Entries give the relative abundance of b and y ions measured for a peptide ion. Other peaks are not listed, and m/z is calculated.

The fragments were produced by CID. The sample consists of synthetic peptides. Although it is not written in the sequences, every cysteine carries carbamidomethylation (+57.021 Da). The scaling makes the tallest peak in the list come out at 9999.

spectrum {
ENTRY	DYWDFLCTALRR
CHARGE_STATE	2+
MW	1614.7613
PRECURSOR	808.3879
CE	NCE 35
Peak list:
(279.098, 50)[b2]  (331.220, 28)[y2]  (388.713, 89)[y6^2]  (444.304, 53)[y3]  (445.255, 148)[y7^2]
(465.177, 166)[b3]  (515.341, 78)[y4]  (518.790, 3408)[y8^2]  (576.303, 187)[y9^2]  (580.204, 268)[b4]
(616.389, 130)[y5]  (669.343, 351)[y10^2]  (721.332, 58)[b11^2]  (727.272, 246)[b5]  (750.874, 9999)[y11^2]
(776.420, 427)[y6]  (840.356, 140)[b6]  (889.504, 60)[y7]  (1000.387, 79)[b7]  (1036.572, 48)[y8]
(1101.435, 33)[b8]  (1151.599, 51)[y9]  (1172.472, 50)[b9]  (1285.556, 25)[b10]  (1337.678, 14)[y10]
(1441.657, 468)[b11]
}

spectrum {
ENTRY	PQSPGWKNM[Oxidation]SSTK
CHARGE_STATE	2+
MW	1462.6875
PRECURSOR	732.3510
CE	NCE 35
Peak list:
(226.119, 2118)[b2]  (248.160, 305)[y2]  (313.151, 4909)[b3]  (335.193, 415)[y3]  (342.155, 176)[y6^2]
(391.203, 18)[b7^2]  (406.203, 282)[y7^2]  (410.203, 354)[b4]  (422.225, 619)[y4]  (448.225, 94)[b8^2]
(467.225, 406)[b5]  (499.242, 514)[y8^2]  (569.260, 647)[y5]  (576.279, 1344)[y10^2]  (619.795, 9716)[y11^2]
(653.304, 1592)[b6]  (659.298, 1286)[b12^2]  (683.303, 5131)[y6]  (683.825, 5131)[y12^2]  (781.399, 1074)[b7]
(811.398, 2071)[y7]  (895.442, 275)[b8]  (997.477, 897)[y8]  (1042.477, 392)[b9]  (1054.499, 913)[y9]
(1129.510, 355)[b10]  (1151.551, 9999)[y10]  (1216.542, 321)[b11]  (1238.583, 4243)[y11]  (1317.589, 449)[b12]
(1366.642, 50)[y12]
}

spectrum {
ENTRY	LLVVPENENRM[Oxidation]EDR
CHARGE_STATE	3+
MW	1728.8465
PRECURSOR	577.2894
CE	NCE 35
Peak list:
(175.119, 74)[y1]  (210.098, 6)[y3^2]  (227.175, 1034)[b2]  (283.616, 10)[y4^2]  (290.146, 20)[y2]
(326.244, 620)[b3]  (418.688, 38)[y6^2]  (425.312, 542)[b4]  (483.209, 31)[y7^2]  (522.365, 24)[b5]
(540.230, 241)[y8^2]  (566.224, 74)[y4]  (604.752, 53)[y9^2]  (651.408, 26)[b6]  (653.278, 2578)[y10^2]
(702.812, 1444)[y11^2]  (720.861, 80)[b12^2]  (722.325, 18)[y5]  (752.346, 9999)[y12^2]  (765.451, 33)[b7]
(778.375, 81)[b13^2]  (808.888, 305)[y13^2]  (894.493, 14)[b8]  (965.411, 7)[y7]  (1008.536, 16)[b9]
(1079.453, 1)[y8]  (1164.637, 4)[b10]  (1311.673, 1)[b11]
}

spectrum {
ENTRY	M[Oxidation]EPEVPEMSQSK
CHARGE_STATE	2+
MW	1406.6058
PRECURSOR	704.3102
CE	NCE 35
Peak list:
(234.145, 134)[y2]  (277.085, 2223)[b2]  (355.163, 280)[y6^2]  (362.203, 233)[y3]  (374.138, 171)[b3]
(449.235, 1106)[y4]  (453.223, 303)[y8^2]  (503.181, 762)[b4]  (566.271, 5058)[y10^2]  (580.276, 523)[y5]
(602.249, 5576)[b5]  (630.792, 1279)[y11^2]  (806.371, 9999)[y7]  (828.344, 294)[b7]  (905.440, 745)[y8]
(959.385, 978)[b8]  (1034.482, 424)[y9]  (1046.417, 90)[b9]  (1131.535, 9750)[y10]  (1174.475, 366)[b10]
(1260.578, 402)[y11]  (1261.508, 230)[b11]
}

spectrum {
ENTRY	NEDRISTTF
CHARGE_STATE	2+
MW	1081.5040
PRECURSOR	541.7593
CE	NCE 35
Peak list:
(166.086, 3020)[y1]  (244.093, 1969)[b2]  (267.134, 5956)[y2]  (358.172, 226)[b6^2]  (359.120, 449)[b3]
(368.182, 2575)[y3]  (408.696, 290)[b7^2]  (420.217, 195)[y7^2]  (455.214, 2005)[y4]  (459.220, 6083)[b8^2]
(484.738, 675)[y8^2]  (515.221, 4401)[b4]  (568.298, 1120)[y5]  (628.305, 5947)[b5]  (715.337, 6518)[b6]
(724.399, 1081)[y6]  (816.385, 8954)[b7]  (839.426, 6445)[y7]  (917.432, 9999)[b8]  (968.468, 101)[y8]
}

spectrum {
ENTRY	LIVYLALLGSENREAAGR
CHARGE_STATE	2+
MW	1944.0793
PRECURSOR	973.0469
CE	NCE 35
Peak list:
(303.178, 1124)[y3]  (326.244, 1240)[b3]  (374.215, 4692)[y4]  (489.307, 2549)[b4]  (495.242, 294)[y9^2]
(503.257, 2832)[y5]  (523.752, 330)[y10^2]  (580.294, 759)[y11^2]  (602.391, 1522)[b5]  (636.836, 572)[y12^2]
(659.358, 1378)[y6]  (672.355, 1742)[y13^2]  (673.428, 9999)[b6]  (728.897, 1049)[y14^2]  (773.401, 6655)[y7]
(786.443, 6777)[b14^2]  (786.512, 6777)[b7]  (810.429, 2402)[y15^2]  (857.480, 417)[b16^2]  (859.963, 3752)[y16^2]
(899.596, 2917)[b8]  (902.444, 725)[y8]  (916.505, 627)[y17^2]  (956.618, 3093)[b9]  (989.476, 1235)[y9]
(1043.650, 447)[b10]  (1046.497, 4470)[y10]  (1159.581, 1594)[y11]  (1272.666, 994)[y12]  (1286.735, 240)[b12]
(1343.703, 1313)[y13]  (1442.837, 1806)[b13]  (1456.787, 430)[y14]  (1571.879, 3762)[b14]  (1619.850, 285)[y15]
(1642.916, 945)[b15]  (1713.953, 744)[b16]  (1718.918, 121)[y16]  (1770.975, 2496)[b17]
}

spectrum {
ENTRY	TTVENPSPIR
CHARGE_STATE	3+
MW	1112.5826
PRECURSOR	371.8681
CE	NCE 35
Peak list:
(175.119, 3906)[y1]  (193.132, 163)[y3^2]  (203.103, 9999)[b2]  (236.648, 10)[y4^2]  (285.174, 411)[y5^2]
(288.203, 132)[y2]  (302.171, 557)[b3]  (342.195, 902)[y6^2]  (385.256, 1565)[y3]  (406.717, 661)[y7^2]
(431.214, 146)[b4]  (456.251, 9877)[y8^2]  (472.288, 138)[y4]  (506.775, 605)[y9^2]  (545.257, 111)[b5]
(569.341, 219)[y5]  (642.309, 44)[b6]  (683.383, 183)[y6]  (729.341, 14)[b7]  (812.426, 21)[y7]
}

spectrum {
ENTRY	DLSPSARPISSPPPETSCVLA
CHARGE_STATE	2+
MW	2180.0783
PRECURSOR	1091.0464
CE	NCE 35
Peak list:
(316.150, 30)[b3]  (413.203, 22)[b4]  (462.238, 153)[y4]  (500.235, 33)[b5]  (549.270, 200)[y5]
(556.291, 5)[b11^2]  (571.272, 206)[b6]  (650.318, 153)[y6]  (653.344, 25)[b13^2]  (701.870, 52)[b14^2]
(727.373, 1949)[b7]  (766.391, 69)[b15^2]  (779.360, 73)[y7]  (816.915, 140)[b16^2]  (824.426, 52)[b8]
(841.433, 244)[y16^2]  (860.431, 142)[b17^2]  (876.413, 621)[y8]  (884.949, 285)[y17^2]  (933.475, 9999)[y18^2]
(937.510, 2323)[b9]  (940.446, 1137)[b18^2]  (973.466, 1158)[y9]  (976.991, 4126)[y19^2]  (1024.542, 1782)[b10]
(1070.519, 9511)[y10]  (1111.574, 9667)[b11]  (1157.551, 1379)[y11]  (1208.627, 442)[b12]  (1244.583, 1377)[y12]
(1305.680, 256)[b13]  (1357.667, 47)[y13]  (1402.733, 96)[b14]  (1454.720, 1548)[y14]  (1531.775, 698)[b15]
(1610.821, 718)[y15]  (1632.823, 843)[b16]  (1681.858, 147)[y16]  (1719.855, 475)[b17]  (1768.890, 61)[y17]
(1865.943, 73)[y18]  (1879.885, 66)[b18]  (1952.975, 28)[y19]
}

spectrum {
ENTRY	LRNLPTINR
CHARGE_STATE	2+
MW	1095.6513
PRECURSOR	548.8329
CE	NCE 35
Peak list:
(175.119, 2262)[y1]  (249.163, 5)[b4^2]  (252.150, 182)[y4^2]  (270.192, 1784)[b2]  (289.162, 4516)[y2]
(297.690, 102)[b5^2]  (300.677, 169)[y5^2]  (348.214, 223)[b6^2]  (357.219, 164)[y6^2]  (384.235, 1792)[b3]
(402.246, 574)[y3]  (404.756, 85)[b7^2]  (414.240, 279)[y7^2]  (461.777, 414)[b8^2]  (492.291, 1597)[y8^2]
(497.319, 3501)[b4]  (503.294, 765)[y4]  (594.372, 329)[b5]  (600.346, 9999)[y5]  (695.420, 2272)[b6]
(713.430, 3576)[y6]  (808.504, 4502)[b7]  (827.473, 8007)[y7]  (922.547, 4777)[b8]
}

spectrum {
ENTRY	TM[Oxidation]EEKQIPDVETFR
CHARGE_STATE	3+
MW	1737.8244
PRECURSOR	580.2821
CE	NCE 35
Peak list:
(175.119, 63)[y1]  (212.121, 4)[y3^2]  (249.090, 221)[b2]  (318.139, 20)[b5^2]  (322.187, 95)[y2]
(326.177, 140)[y5^2]  (378.133, 122)[b3]  (382.168, 214)[b6^2]  (383.690, 109)[y6^2]  (423.235, 711)[y3]
(432.217, 9999)[y7^2]  (438.710, 2186)[b7^2]  (487.237, 319)[b8^2]  (488.759, 261)[y8^2]  (507.176, 241)[b4]
(544.750, 332)[b9^2]  (552.278, 1110)[y4]  (594.284, 170)[b10^2]  (616.835, 119)[y10^2]  (635.271, 619)[b5]
(651.346, 652)[y5]  (658.806, 168)[b11^2]  (681.357, 105)[y11^2]  (745.878, 2102)[y12^2]  (763.329, 1844)[b6]
(766.373, 709)[y6]  (782.864, 99)[b13^2]  (819.396, 42)[y13^2]  (863.426, 6454)[y7]  (876.413, 4035)[b7]
(973.466, 5)[b8]  (976.510, 46)[y8]  (1088.493, 45)[b9]  (1187.561, 28)[b10]
}

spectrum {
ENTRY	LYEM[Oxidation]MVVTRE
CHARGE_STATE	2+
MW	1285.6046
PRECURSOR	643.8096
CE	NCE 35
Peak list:
(277.155, 1062)[b2]  (302.177, 33)[y5^2]  (304.162, 1161)[y2]  (367.697, 38)[y6^2]  (405.209, 3950)[y3]
(406.197, 937)[b3]  (441.215, 156)[y7^2]  (504.278, 6235)[y4]  (505.736, 1550)[y8^2]  (553.233, 767)[b4]
(570.283, 9999)[b9^2]  (587.268, 674)[y9^2]  (603.346, 2301)[y5]  (684.273, 1002)[b5]  (734.387, 1763)[y6]
(783.342, 3637)[b6]  (881.422, 1867)[y7]  (882.410, 3557)[b7]  (983.458, 707)[b8]  (1010.465, 3386)[y8]
(1139.559, 399)[b9]  (1173.528, 187)[y9]
}

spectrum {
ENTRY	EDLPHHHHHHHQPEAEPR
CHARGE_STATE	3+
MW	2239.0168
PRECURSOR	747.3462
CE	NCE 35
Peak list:
(272.172, 7861)[y2]  (401.214, 101)[y3]  (455.214, 15)[b4]  (472.251, 1196)[y4]  (482.236, 1075)[y8^2]
(550.765, 1257)[y9^2]  (570.758, 82)[b9^2]  (592.273, 292)[b5]  (619.295, 1399)[y10^2]  (639.287, 720)[b10^2]
(687.824, 1593)[y11^2]  (698.347, 5366)[y6]  (707.817, 1272)[b11^2]  (729.331, 1111)[b6]  (756.354, 1037)[y12^2]
(771.846, 1872)[b12^2]  (820.372, 97)[b13^2]  (824.883, 2092)[y13^2]  (826.405, 1915)[y7]  (866.390, 565)[b7]
(884.894, 626)[b14^2]  (893.413, 559)[y14^2]  (920.412, 539)[b15^2]  (941.939, 472)[y15^2]  (963.464, 1759)[y8]
(984.933, 9999)[b16^2]  (1003.449, 525)[b8]  (1033.460, 212)[b17^2]  (1100.523, 516)[y9]  (1140.508, 441)[b9]
(1237.582, 143)[y10]  (1277.567, 244)[b10]  (1542.685, 51)[b12]
}

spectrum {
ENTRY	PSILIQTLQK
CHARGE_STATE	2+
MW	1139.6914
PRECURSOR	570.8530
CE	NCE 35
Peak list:
(185.092, 914)[b2]  (275.171, 566)[y2]  (298.176, 2805)[b3]  (309.184, 8)[y5^2]  (365.727, 197)[y6^2]
(388.255, 773)[y3]  (411.260, 3796)[b4]  (422.269, 65)[y7^2]  (478.811, 300)[y8^2]  (489.303, 3169)[y4]
(522.327, 183)[y9^2]  (524.344, 2663)[b5]  (617.362, 5952)[y5]  (652.403, 1476)[b6]  (730.446, 9999)[y6]
(753.451, 444)[b7]  (843.530, 7514)[y7]  (866.535, 491)[b8]  (956.614, 3842)[y8]  (994.593, 1268)[b9]
(1043.646, 1866)[y9]
}

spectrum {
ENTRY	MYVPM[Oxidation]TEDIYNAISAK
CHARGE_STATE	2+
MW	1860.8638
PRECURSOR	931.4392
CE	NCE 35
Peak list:
(295.111, 345)[b2]  (305.182, 223)[y3]  (394.180, 457)[b3]  (440.250, 195)[y8^2]  (489.303, 1049)[y5]
(491.232, 182)[b4]  (497.764, 78)[y9^2]  (562.285, 167)[y10^2]  (603.346, 453)[y6]  (638.268, 254)[b5]
(686.327, 827)[y12^2]  (734.853, 9999)[y13^2]  (739.315, 733)[b6]  (766.409, 1133)[y7]  (784.387, 2116)[y14^2]
(865.919, 726)[y15^2]  (868.358, 733)[b7]  (879.493, 582)[y8]  (983.385, 194)[b8]  (994.520, 621)[y9]
(1096.469, 403)[b9]  (1123.563, 271)[y10]  (1224.611, 338)[y11]  (1259.532, 493)[b10]  (1371.646, 330)[y12]
(1373.575, 2082)[b11]  (1444.612, 81)[b12]  (1468.699, 1776)[y13]  (1557.696, 369)[b13]  (1644.728, 142)[b14]
(1715.766, 192)[b15]
}